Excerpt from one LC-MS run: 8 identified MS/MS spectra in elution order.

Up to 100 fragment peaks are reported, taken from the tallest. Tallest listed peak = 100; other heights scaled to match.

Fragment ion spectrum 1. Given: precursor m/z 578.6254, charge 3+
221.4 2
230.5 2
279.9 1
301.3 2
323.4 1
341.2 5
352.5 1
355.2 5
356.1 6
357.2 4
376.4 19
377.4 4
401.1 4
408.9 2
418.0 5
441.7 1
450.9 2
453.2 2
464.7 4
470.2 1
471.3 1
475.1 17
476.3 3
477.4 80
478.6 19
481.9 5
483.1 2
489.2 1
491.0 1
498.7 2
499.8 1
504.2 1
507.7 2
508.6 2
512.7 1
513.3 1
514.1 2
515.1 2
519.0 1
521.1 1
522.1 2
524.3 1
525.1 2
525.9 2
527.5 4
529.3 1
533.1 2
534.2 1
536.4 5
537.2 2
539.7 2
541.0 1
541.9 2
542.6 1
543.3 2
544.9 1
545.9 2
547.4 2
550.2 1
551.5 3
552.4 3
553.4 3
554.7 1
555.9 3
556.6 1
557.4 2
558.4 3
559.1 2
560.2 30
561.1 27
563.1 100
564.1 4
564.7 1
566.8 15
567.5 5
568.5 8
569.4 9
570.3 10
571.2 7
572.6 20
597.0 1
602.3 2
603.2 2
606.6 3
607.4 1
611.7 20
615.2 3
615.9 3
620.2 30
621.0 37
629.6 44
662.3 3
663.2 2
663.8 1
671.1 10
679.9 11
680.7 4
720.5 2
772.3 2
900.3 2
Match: ASSHSSQSQGGGSVTK(tmt) (confidence 98%)
Matched intensity: 37%
Bonds covered: 7 of 15
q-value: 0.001
Residues the ladder does not order: A1-S6, Q7-S8, S13-V14
Fragment annotation: y1 = 376.4, y1 13C = 377.4, b9^2 = 450.9, y2 = 477.4, y2 13C = 478.6, y8^2 = 481.9, b11^2 = 507.7, b12^2 = 536.4, b6 = 557.4, y3-H2O = 558.4, prec-H2O^3 = 572.6, b14-H2O^2 = 620.2, b14^2 = 629.6, b15-H2O^2 = 671.1, b15^2 = 679.9, y5 = 720.5

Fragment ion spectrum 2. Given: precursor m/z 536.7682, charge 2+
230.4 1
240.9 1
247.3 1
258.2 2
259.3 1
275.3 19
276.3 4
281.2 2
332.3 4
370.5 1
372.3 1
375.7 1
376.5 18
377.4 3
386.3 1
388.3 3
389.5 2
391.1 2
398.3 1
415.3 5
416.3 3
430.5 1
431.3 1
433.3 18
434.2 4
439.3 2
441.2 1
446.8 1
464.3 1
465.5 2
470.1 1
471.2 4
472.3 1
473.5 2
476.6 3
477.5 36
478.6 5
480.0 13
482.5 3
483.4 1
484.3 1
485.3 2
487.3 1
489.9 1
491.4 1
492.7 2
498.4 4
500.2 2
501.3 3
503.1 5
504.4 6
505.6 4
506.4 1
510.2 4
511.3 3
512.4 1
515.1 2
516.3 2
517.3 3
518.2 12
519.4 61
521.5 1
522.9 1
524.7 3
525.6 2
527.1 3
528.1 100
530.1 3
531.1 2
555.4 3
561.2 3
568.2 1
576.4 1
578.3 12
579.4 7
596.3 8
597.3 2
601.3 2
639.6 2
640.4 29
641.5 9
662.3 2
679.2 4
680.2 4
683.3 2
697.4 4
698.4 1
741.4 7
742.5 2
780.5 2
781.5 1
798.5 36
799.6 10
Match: NC(cam)GTYTK(tmt) (confidence 99%)
Matched intensity: 60%
Bonds covered: 6 of 6
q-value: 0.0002
Residues the ladder does not order: none
Fragment annotation: b2-NH3 = 258.2, b2 = 275.3, b3 = 332.3, y1 = 376.5, y1 13C = 377.4, b4-H2O = 415.3, b4 = 433.3, b4 13C = 434.2, y2 = 477.5, y2 13C = 478.6, y6^2 = 480.0, prec-H2O^2 = 528.1, b5-H2O = 578.3, b5 = 596.3, b5 13C = 597.3, y3 = 640.4, y3 13C = 641.5, b6 = 697.4, b6 13C = 698.4, y5-H2O = 780.5, y5-H2O 13C = 781.5, y5 = 798.5, y5 13C = 799.6

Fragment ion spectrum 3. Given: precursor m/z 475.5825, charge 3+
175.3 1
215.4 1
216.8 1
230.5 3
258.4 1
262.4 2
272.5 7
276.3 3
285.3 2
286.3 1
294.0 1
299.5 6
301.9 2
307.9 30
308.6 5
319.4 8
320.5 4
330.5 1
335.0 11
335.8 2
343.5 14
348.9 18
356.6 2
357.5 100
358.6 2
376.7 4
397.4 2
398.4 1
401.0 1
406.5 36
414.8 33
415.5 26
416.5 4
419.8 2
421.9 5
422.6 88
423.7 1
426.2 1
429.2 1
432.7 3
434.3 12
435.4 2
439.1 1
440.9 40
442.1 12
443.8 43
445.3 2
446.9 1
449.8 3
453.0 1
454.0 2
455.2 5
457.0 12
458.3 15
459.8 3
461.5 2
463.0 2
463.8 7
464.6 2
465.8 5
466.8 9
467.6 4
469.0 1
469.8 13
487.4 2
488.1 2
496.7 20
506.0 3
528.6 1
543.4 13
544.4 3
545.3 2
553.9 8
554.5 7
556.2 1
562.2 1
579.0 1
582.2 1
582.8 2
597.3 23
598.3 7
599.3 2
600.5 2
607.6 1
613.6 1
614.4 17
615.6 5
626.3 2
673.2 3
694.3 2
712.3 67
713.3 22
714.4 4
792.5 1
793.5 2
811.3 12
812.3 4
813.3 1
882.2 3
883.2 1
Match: K(tmt)GQAVDYDGSR (confidence 95%)
Matched intensity: 47%
Bonds covered: 6 of 10
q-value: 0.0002
Residues the ladder does not order: K1-Q3, G9-R11
Fragment annotation: b4^2 = 307.9, y3 = 319.4, b5^2 = 357.5, y7^2 = 406.5, b6^2 = 414.8, y4 = 434.3, y4 13C = 435.4, prec-H2O^3 = 469.8, b7^2 or y9-H2O^2 = 496.7, b3 = 543.4, b3 13C = 544.4, b8^2 = 553.9, y5 = 597.3, y5 13C = 598.3, b4 = 614.4, b4 13C = 615.6, y6 = 712.3, y7 = 811.3, y7 13C = 812.3

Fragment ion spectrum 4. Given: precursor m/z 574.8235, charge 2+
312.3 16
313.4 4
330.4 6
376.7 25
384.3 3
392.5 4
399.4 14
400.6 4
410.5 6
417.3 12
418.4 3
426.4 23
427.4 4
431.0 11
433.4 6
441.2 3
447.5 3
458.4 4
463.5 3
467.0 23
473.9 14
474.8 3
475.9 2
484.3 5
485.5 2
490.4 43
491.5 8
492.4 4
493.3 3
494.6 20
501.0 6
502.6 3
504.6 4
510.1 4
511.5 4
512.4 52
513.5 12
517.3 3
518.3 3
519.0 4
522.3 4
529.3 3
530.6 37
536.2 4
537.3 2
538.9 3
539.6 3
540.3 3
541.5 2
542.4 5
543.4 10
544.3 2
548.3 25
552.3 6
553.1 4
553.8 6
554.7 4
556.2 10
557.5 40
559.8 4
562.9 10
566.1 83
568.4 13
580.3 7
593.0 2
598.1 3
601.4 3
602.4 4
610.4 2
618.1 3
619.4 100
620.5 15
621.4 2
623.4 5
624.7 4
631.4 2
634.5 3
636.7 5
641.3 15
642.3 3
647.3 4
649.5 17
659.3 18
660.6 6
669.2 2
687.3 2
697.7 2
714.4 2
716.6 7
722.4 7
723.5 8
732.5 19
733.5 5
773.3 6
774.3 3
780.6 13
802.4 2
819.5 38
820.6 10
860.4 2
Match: DTISIENK(tmt) (confidence 99%)
Matched intensity: 52%
Bonds covered: 5 of 7
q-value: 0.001
Residues the ladder does not order: D1-T2, N7-K8
Fragment annotation: b3-H2O = 312.3, b4-H2O = 399.4, b4-H2O 13C = 400.6, b4 = 417.3, b4 13C = 418.4, y6^2 = 467.0, y2 = 490.4, y2 13C = 491.5, b5-H2O = 512.4, b5-H2O 13C = 513.5, b5 = 530.6, prec-H2O^2 = 566.1, y3 = 619.4, y3 13C = 620.5, b6-H2O = 641.3, b6-H2O 13C = 642.3, b6 = 659.3, y4 = 732.5, y4 13C = 733.5, y5 = 819.5, y5 13C = 820.6

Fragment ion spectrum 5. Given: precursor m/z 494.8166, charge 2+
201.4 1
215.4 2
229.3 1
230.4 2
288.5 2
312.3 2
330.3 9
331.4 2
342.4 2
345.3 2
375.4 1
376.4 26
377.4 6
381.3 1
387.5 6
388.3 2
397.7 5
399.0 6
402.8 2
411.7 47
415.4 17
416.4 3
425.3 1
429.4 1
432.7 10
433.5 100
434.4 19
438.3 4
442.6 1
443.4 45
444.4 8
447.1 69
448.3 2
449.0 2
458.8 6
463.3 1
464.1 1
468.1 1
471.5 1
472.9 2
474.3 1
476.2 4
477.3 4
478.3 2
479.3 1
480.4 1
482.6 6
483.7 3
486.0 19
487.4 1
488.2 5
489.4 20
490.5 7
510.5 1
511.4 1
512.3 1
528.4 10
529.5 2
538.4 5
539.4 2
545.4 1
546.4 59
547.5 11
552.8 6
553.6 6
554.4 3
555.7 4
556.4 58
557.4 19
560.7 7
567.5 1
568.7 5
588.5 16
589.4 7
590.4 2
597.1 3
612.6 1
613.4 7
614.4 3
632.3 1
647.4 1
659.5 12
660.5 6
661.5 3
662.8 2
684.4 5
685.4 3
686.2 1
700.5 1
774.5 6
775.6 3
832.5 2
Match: ITDIIGK(tmt) (confidence 99%)
Matched intensity: 57%
Bonds covered: 5 of 6
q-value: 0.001
Residues the ladder does not order: I1-T2
Fragment annotation: b3-H2O = 312.3, b3 = 330.3, y1 = 376.4, y1 13C = 377.4, y2-H2O = 415.4, y2 = 433.5, y2 13C = 434.4, b4 = 443.4, b4 13C = 444.4, prec-H2O^2 = 486.0, y3-H2O or a5 = 528.4, b5-H2O = 538.4, b5-H2O 13C = 539.4, y3 = 546.4, y3 13C = 547.5, b5 = 556.4, b5 13C = 557.4, b6 = 613.4, b6 13C = 614.4, y4 = 659.5, y4 13C = 660.5, y5 = 774.5, y5 13C = 775.6

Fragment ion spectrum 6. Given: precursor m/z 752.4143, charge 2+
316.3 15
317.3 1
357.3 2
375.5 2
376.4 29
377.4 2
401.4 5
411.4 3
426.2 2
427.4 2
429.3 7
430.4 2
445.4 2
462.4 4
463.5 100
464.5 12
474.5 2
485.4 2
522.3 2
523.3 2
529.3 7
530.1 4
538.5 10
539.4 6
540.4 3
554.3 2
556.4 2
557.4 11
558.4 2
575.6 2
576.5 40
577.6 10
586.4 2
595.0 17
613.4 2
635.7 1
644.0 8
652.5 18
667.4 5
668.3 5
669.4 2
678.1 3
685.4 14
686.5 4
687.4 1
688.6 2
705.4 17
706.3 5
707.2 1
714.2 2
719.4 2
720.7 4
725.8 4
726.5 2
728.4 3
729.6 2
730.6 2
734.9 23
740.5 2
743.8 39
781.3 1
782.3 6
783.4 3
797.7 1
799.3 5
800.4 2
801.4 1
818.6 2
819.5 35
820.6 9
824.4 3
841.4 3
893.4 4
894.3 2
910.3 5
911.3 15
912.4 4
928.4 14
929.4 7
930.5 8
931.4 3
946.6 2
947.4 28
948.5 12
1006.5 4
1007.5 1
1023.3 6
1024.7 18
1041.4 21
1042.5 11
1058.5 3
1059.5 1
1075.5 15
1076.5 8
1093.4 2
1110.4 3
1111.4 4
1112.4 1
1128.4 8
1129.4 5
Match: SLDLQQNEISK(tmt) (confidence 99%)
Matched intensity: 77%
Bonds covered: 9 of 10
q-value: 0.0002
Residues the ladder does not order: S1-L2
Fragment annotation: b3 = 316.3, y1 = 376.4, y1 13C = 377.4, b4 = 429.3, b4 13C = 430.4, y2 = 463.5, y2 13C = 464.5, y7^2 = 538.5, b5 = 557.4, y3 = 576.5, y3 13C = 577.6, y8^2 = 595.0, y9^2 = 652.5, b6-H2O = 667.4, b6-NH3 = 668.3, b6-NH3 13C = 669.4, b6 = 685.4, b6 13C = 686.5, y4 = 705.4, y4 13C = 706.3, prec-H2O^2 = 743.8, b7-NH3 = 782.3, b7-NH3 13C = 783.4, b7 = 799.3, b7 13C = 800.4, y5 = 819.5, y5 13C = 820.6, b8-NH3 = 911.3, b8-NH3 13C = 912.4, b8 = 928.4, y6-NH3 = 930.5, y6-NH3 13C = 931.4, y6 = 947.4, y6 13C = 948.5, b9-NH3 = 1024.7, b9 = 1041.4, b9 13C = 1042.5, y7 = 1075.5, y7 13C = 1076.5, b10 = 1128.4, b10 13C = 1129.4

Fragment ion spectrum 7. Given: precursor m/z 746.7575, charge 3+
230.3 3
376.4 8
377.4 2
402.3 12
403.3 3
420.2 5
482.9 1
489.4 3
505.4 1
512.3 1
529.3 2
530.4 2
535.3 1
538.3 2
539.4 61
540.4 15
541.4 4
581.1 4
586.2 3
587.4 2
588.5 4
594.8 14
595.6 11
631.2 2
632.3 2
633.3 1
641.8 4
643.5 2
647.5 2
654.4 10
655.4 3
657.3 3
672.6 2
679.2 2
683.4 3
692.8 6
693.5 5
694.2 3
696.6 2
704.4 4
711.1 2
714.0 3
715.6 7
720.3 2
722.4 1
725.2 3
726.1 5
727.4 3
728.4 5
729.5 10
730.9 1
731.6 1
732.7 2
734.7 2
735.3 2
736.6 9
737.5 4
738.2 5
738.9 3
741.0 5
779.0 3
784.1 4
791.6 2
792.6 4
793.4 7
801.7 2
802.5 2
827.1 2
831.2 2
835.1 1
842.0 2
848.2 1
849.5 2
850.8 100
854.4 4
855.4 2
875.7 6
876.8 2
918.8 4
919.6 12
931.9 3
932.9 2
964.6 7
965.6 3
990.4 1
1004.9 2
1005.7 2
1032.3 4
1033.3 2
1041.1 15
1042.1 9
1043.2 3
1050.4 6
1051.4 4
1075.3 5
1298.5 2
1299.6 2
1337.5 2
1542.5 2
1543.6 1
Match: (tmt)-GDSPASSK(tmt)PVSIN(deam)YK(tmt) (confidence 99%)
Matched intensity: 47%
Bonds covered: 8 of 14
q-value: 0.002
Residues the ladder does not order: G1-D2, P4-A5, S6-K8, P9-S11
Fragment annotation: y1 = 376.4, y1 13C = 377.4, b2 = 402.3, b2 13C = 403.3, b3 = 489.4, y2 = 539.4, y2 13C = 540.4, b8^2 = 594.8, y3 = 654.4, y3 13C = 655.4, b5 = 657.3, b11^2 = 736.6, y10^2 = 791.6, b13^2 = 850.8, y12^2 = 875.7

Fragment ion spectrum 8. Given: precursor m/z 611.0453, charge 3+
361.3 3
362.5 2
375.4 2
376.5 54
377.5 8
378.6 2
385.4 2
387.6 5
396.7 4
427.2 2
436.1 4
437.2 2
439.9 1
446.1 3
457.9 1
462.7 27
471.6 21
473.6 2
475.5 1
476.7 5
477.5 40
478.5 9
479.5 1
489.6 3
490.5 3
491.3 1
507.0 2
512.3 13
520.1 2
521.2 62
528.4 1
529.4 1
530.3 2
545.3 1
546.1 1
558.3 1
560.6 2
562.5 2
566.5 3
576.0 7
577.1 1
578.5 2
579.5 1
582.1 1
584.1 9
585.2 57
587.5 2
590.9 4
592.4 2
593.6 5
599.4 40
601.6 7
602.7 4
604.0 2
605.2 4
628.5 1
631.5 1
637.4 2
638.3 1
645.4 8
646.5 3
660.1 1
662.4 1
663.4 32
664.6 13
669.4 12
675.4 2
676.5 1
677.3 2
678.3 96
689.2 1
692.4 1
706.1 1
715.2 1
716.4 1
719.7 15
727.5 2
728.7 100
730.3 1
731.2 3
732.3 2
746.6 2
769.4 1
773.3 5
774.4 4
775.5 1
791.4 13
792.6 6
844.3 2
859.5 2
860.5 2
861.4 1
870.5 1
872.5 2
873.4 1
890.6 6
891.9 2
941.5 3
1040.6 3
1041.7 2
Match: K(tmt)LQVATAVQWTK(tmt) (confidence 90%)
Matched intensity: 73%
Bonds covered: 7 of 11
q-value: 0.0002
Residues the ladder does not order: K1-Q3, V4-T6
Fragment annotation: y1 = 376.5, y1 13C = 377.5, b6^2 = 436.1, b7^2 or b2 = 471.6, y2 = 477.5, y2 13C = 478.5, b8-H2O^2 or b8-NH3^2 = 512.3, b8^2 = 521.2, b9^2 = 585.2, b3 = 599.4, y3 = 663.4, y3 13C = 664.6, b10-H2O^2 or b10-NH3^2 = 669.4, b10^2 = 678.3, b11-H2O^2 = 719.7, b11^2 = 728.7, y4 = 791.4, y5 = 890.6

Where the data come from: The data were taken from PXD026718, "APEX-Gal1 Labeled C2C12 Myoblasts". The sample was prepared from Mus musculus. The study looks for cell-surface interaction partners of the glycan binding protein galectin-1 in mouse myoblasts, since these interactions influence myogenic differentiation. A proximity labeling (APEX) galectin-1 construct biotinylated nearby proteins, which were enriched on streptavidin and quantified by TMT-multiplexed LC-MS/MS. Protease for the digest: trypsin. MS2 spectra: CID, acquired on Orbitrap Fusion. Expect fragment mass errors of up to 0.5 m/z.